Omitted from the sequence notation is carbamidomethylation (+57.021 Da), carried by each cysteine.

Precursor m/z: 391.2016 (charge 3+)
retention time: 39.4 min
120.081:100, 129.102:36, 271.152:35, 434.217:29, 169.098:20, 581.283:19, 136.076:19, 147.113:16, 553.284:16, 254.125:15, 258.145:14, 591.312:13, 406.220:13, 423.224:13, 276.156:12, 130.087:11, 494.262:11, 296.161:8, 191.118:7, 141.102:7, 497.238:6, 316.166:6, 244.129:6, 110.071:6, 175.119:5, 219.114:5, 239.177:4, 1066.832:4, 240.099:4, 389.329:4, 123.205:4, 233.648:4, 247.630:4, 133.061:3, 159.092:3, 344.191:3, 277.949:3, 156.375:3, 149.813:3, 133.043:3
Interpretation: NRYFPAFEK
Confidence: 99%
Other candidates: none in contention
Elemental formula: C56H78N14O14; Monoisotopic mass: 1170.5822 Da; Matched intensity: 85%; Cleavages seen: 7 of 8; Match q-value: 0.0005
Matched peaks:
120.081,immonium F
129.102,y1-H2O
130.087,y1-NH3
136.076,immonium Y
141.102,internal PA-CO
147.113,y1
169.098,internal PA
191.118,internal AF-CO
219.114,internal AF
254.125,b2-NH3
258.145,y2-H2O
271.152,b2
276.156,y2
296.161,y5^2
316.166,internal FPA
406.220,a3
423.224,y3
434.217,b3
494.262,y4
553.284,a4
581.283,b4
591.312,y5

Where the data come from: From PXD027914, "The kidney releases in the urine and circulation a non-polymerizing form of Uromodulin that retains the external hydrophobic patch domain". The sample analysed here came from Homo sapiens. Recorded for this sample: material: urine; method: Orbitrap Exploris 480, FAIMS 3 compensation voltages, 180 min gradient. Digestion of the proteins employed trypsin. Ions fragmented via HCD.